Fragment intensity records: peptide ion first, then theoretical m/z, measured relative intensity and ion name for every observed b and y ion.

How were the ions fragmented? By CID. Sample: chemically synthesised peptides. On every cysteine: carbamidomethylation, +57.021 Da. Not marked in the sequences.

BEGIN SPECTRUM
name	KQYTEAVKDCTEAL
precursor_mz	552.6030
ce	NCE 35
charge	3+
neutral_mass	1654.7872
#Mass,Height [%],Annotation
203.139,5,y2
257.161,1,b2
261.140,1,b4^2+
332.182,1,y3
361.179,1,b6^2+
410.714,2,b7^2+
418.695,1,y7^2+
433.229,1,y4
474.761,3,b8^2+
521.272,2,b4
568.269,1,y10^2+
593.260,1,y5
612.290,3,b10^2+
650.314,1,b5
662.814,3,b11^2+
700.324,1,y12^2+
708.287,2,y6
721.352,3,b6
727.335,56,b12^2+
762.854,100,b13^2+
820.420,2,b7
836.382,1,y7
935.450,1,y8
1006.487,1,y9
1063.542,1,b9
END SPECTRUM

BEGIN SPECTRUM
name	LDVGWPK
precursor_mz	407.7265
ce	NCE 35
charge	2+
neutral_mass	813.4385
#Mass,Height [%],Annotation
147.113,1,y1
229.118,46,b2
244.137,14,y4^2+
244.166,14,y2
293.671,4,y5^2+
328.187,9,b3
351.184,1,y6^2+
385.208,2,b4
430.245,4,y3
487.266,46,y4
571.287,9,b5
586.335,100,y5
668.340,1,b6
701.362,21,y6
END SPECTRUM

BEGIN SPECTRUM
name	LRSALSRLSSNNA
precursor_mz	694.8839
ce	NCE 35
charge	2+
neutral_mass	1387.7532
#Mass,Height [%],Annotation
204.098,1,y2
270.192,8,b2
318.141,1,y3
357.224,4,b3
381.199,1,y7^2+
392.743,5,b7^2+
405.173,2,y4
428.262,3,b4
449.285,2,b8^2+
481.257,2,y9^2+
492.205,4,y5
516.775,2,y10^2+
536.317,4,b10^2+
541.346,10,b5
560.291,3,y11^2+
593.339,14,b11^2+
605.289,39,y6
628.378,11,b6
638.342,10,y12^2+
650.360,100,b12^2+
761.390,4,y7
784.479,5,b7
848.422,10,y8
897.563,2,b8
961.506,6,y9
984.595,1,b9
1032.543,11,y10
1071.627,2,b10
1119.575,36,y11
1185.670,1,b11
1275.676,1,y12
1299.713,1,b12
END SPECTRUM

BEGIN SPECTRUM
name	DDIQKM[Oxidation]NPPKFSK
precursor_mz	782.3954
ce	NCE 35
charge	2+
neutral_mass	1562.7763
#Mass,Height [%],Annotation
231.061,1,b2
234.145,1,y2
344.145,6,b3
374.171,1,b6^2+
381.213,15,y3
409.232,1,y7^2+
431.192,1,b7^2+
472.204,6,b4
482.750,1,y8^2+
509.308,2,y4
528.245,1,b9^2+
546.797,7,y9^2+
592.292,3,b10^2+
600.299,3,b5
606.361,12,y5
610.826,8,y10^2+
665.827,11,b11^2+
667.368,100,y11^2+
703.414,71,y6
709.343,10,b12^2+
724.882,35,y12^2+
747.334,10,b6
817.457,20,y7
861.377,33,b7
958.430,6,b8
964.492,29,y8
1055.483,1,b9
1092.587,18,y9
1183.578,13,b10
1220.646,4,y10
1330.646,3,b11
1333.730,1,y11
1417.678,1,b12
END SPECTRUM

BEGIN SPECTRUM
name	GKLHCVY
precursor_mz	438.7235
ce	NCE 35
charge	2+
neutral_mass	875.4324
#Mass,Height [%],Annotation
182.081,30,y1
186.124,12,b2
281.150,18,y2
299.208,11,b3
346.165,3,y5^2+
348.187,100,b6^2+
410.213,79,y6^2+
578.239,18,y4
596.297,19,b5
691.323,21,y5
695.366,56,b6
819.418,1,y6
END SPECTRUM

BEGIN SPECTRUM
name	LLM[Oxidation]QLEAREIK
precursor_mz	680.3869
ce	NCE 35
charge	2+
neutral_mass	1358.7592
#Mass,Height [%],Annotation
227.175,5,b2
260.197,36,y2
373.214,2,y6^2+
374.211,18,b3
389.239,13,y3
486.271,20,b8^2+
493.785,7,y8^2+
502.269,13,b4
545.341,16,y4
550.792,48,b9^2+
567.303,100,y9^2+
607.334,19,b10^2+
615.353,28,b5
616.378,69,y5
623.845,39,y10^2+
744.396,8,b6
745.420,44,y6
815.433,5,b7
858.504,27,y7
971.534,10,b8
986.563,26,y8
1100.577,92,b9
1133.598,9,y9
1213.661,56,b10
END SPECTRUM

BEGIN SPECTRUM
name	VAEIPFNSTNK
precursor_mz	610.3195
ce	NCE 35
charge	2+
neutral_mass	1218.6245
#Mass,Height [%],Annotation
171.113,1,b2
261.156,1,y2
282.143,1,y5^2+
300.155,24,b3
355.677,1,y6^2+
362.203,1,y3
404.203,7,y7^2+
413.239,28,b4
449.235,2,y4
460.745,2,y8^2+
510.292,1,b5
525.267,6,y9^2+
560.785,2,y10^2+
563.278,1,y5
657.361,1,b6
710.347,2,y6
771.404,1,b7
807.400,100,y7
858.436,1,b8
920.484,11,y8
959.483,1,b9
1049.526,10,y9
1073.526,1,b10
1120.563,1,y10
END SPECTRUM

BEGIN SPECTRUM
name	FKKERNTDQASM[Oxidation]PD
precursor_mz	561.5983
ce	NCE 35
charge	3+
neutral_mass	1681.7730
#Mass,Height [%],Annotation
231.098,24,y2
276.171,1,b2
345.208,1,b5^2+
378.133,1,y3
402.230,1,b6^2+
404.266,1,b3
465.165,1,y4
510.267,2,b8^2+
533.308,1,b4
536.202,1,y5
574.296,1,b9^2+
575.743,1,y10^2+
609.815,2,b10^2+
640.265,1,y11^2+
653.331,5,b11^2+
664.261,1,y6
689.409,1,b5
704.312,1,y12^2+
726.849,100,b12^2+
775.375,1,b13^2+
779.288,1,y7
904.500,1,b7
1019.527,1,b8
1150.479,1,y10
1218.623,1,b10
1305.655,1,b11
END SPECTRUM